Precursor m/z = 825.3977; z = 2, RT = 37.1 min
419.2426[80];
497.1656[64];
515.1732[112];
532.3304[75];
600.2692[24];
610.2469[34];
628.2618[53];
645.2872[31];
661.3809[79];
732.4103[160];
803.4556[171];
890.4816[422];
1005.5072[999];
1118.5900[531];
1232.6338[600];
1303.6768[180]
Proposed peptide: GSDSANLDSAAEIMIR - 0.99
Bonds covered: 10 of 15; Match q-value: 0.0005
Fragment ions: [(419.24, "y3"), (515.17, "b6-NH3"), (532.33, "y4"), (628.26, "b7-NH3"), (645.29, "b7"), (661.38, "y5"), (732.41, "y6"), (803.46, "y7"), (890.48, "y8"), (1005.51, "y9"), (1118.59, "y10"), (1232.63, "y11"), (1303.68, "y12")]

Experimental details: The sample was sourced from Arabidopsis thaliana. Sample conditions: strain: Col-0; time: 2.5 weeks growth; medium: soil, 16 hour photoperiod. Protein digestion was performed with trypsin. Instrument = Q Exactive.